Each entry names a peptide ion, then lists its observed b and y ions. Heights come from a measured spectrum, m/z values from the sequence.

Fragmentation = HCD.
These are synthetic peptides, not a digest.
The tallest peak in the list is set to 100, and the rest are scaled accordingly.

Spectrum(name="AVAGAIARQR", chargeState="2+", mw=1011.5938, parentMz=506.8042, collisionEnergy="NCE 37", mz=[171.113,175.119,242.150,299.171,303.178,322.204,357.722,370.208,386.233,421.751,459.279,471.286,483.293,530.316,643.400,710.431,714.437,771.458,838.489,842.495], abundance=[100,50,16,18,14,7,3,13,27,82,2,37,3,14,7,13,3,30,13,54], ion=["b2+","y1+","b3+","b4+","y2+","y5++","y6++","b5+","y7++","y8++","y3+","y9++","b6+","y4+","y5+","b8+","y6+","y7+","b9+","y8+"])

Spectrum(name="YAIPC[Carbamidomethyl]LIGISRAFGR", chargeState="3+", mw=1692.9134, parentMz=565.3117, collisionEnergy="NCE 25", mz=[235.108,348.192,432.246,450.246,488.788,545.330,625.345,673.872,730.414,765.932,831.443], abundance=[21,6,1,7,1,1,2,100,11,3,1], ion=["b2+","b3+","y8++","y4+","y9++","y10++","y11++","y12++","y13++","y14++","b7+"])

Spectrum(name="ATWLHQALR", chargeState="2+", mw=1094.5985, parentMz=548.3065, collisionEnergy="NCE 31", mz=[173.092,175.119,288.203,312.682,359.171,359.240,369.224,462.264,472.255,487.299,512.788,609.314,624.358,737.442,808.410,921.494,923.521,1024.569], abundance=[6,14,5,36,12,12,14,32,2,37,20,4,100,48,3,1,27,1], ion=["b2+","y1+","y2+","y5++","b3+","y3+","y6++","y7++","b4+","y4+","y8++","b5+","y5+","y6+","b7+","b8+","y7+","y8+"])

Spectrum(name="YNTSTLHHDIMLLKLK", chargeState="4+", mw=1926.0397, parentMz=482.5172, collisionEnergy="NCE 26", mz=[147.113,260.197,278.114,370.895,373.254,379.161,388.292,487.959,501.376,516.969,535.239,550.652,555.839,588.666,591.781,614.460,624.368,657.301,680.910,731.434,745.500,774.950,973.611], abundance=[23,19,40,3,4,4,16,13,36,38,12,100,24,26,22,44,18,7,8,31,30,49,6], ion=["y1+","y2+","b2+","y9+++","y6++","b3+","y3+","y12+++","y4+","y13+++","b9++","y14+++","y9++","y15+++","b10++","y5+","y10++","b11++","y11++","y12++","y6+","y13++","y8+"])

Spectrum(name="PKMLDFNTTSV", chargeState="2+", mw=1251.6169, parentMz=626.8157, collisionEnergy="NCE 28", mz=[118.086,205.118,226.155,306.166,357.195,423.713,470.280,474.236,521.257,524.760,568.276,585.307,668.325,732.375,846.418,947.466,1048.513,1135.545], abundance=[21,100,28,18,9,4,16,11,5,7,4,22,7,19,32,37,48,14], ion=["y1+","y2+","b2+","y3+","b3+","b7++","b4+","b8++","y5+","b9++","b10++","b5+","y6+","b6+","b7+","b8+","b9+","b10+"])

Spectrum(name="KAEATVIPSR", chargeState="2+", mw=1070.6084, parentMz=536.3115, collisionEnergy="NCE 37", mz=[175.119,200.139,262.151,329.182,359.204,372.224,400.219,472.288,501.267,571.356,600.335,672.404,713.419,743.441,872.484,897.504,943.521], abundance=[19,13,2,9,46,4,6,27,3,33,5,57,3,69,91,1,100], ion=["y1+","b2+","y2+","b3+","y3+","y7++","b4+","y4+","b5+","y5+","b6+","y6+","b7+","y7+","y8+","b9+","y9+"])